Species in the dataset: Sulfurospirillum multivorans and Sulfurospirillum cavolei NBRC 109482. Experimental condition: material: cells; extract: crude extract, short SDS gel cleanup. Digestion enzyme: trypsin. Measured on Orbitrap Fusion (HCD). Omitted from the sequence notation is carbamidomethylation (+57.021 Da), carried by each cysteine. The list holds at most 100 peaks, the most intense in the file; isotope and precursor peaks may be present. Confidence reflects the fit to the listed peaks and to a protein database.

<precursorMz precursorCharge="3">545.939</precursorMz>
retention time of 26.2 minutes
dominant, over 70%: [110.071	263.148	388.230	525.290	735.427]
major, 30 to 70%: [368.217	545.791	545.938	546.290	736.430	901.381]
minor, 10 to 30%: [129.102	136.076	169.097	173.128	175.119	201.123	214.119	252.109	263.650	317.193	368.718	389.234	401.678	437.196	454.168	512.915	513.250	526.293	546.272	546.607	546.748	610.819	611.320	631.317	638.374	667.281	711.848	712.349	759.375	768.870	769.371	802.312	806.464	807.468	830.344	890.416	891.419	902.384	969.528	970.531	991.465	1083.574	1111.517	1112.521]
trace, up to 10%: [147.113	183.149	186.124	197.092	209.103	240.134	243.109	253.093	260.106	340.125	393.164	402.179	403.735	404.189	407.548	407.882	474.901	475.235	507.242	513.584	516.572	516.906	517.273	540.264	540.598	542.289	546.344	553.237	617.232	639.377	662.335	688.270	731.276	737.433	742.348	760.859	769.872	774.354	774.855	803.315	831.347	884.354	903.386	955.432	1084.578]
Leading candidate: VNSDHNYAPLHAAAR
Match confidence: secure, 99%
PTMs: none
Bond coverage: 12 of 14
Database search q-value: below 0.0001
Organism: Sulfurospirillum multivorans
Order taken from the database: S3-D4
Peak annotations:
110.071 → imm. H
136.076 → imm. Y
169.097 → int(AP)
175.119 → y1
186.124 → a2
197.092 → b2-NH3
209.103 → int(HA)
214.119 → b2
252.109 → int(HN)
253.093 → int(DH)
263.148 → y5^2
263.650 → y5^2+i
317.193 → y3
340.125 → int(SDH)
368.217 → y7^2
368.718 → y7^2+i
388.230 → y4
389.234 → y4+i
403.735 → y8^2
454.168 → int(NSDH)
474.901 → y13^3
475.235 → y13^3+i
512.915 → y14^3
513.250 → y14^3+i
513.584 → y14^3+2i
525.290 → y5
526.293 → y5+i
540.264 → parent-NH3^3
540.598 → parent-NH3^3+i
542.289 → y10^2
545.938 → parent^3
546.272 → parent^3+i
546.607 → parent^3+2i
553.237 → b5
610.819 → y11^2
611.320 → y11^2+i
638.374 → y6
639.377 → y6+i
667.281 → b6
711.848 → y13^2
712.349 → y13^2+i
735.427 → y7
736.430 → y7+i
737.433 → y7+2i
768.870 → y14^2
769.371 → y14^2+i
769.872 → y14^2+2i
806.464 → y8
807.468 → y8+i
830.344 → b7
831.347 → b7+i
884.354 → b8-NH3
901.381 → b8
902.384 → b8+i
903.386 → b8+2i
969.528 → y9
970.531 → y9+i
1083.574 → y10
1084.578 → y10+i
1111.517 → b10
1112.521 → b10+i